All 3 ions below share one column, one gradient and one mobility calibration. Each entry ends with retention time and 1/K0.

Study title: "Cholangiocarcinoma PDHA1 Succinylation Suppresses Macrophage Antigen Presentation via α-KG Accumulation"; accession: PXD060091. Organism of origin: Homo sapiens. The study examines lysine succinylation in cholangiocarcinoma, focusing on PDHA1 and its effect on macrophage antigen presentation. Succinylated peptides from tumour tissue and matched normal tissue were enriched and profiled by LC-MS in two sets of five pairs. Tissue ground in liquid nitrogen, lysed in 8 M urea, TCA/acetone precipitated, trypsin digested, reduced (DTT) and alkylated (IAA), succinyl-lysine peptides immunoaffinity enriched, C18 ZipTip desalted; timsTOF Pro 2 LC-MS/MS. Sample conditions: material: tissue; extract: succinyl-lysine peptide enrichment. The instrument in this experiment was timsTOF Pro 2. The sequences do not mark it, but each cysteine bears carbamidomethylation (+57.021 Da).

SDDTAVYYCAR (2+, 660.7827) RT 15.5 min; 1/K0 = 0.926
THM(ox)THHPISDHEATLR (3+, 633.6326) RT 5.6 min; 1/K0 = 0.878
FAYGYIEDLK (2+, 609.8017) RT 37.6 min; 1/K0 = 0.941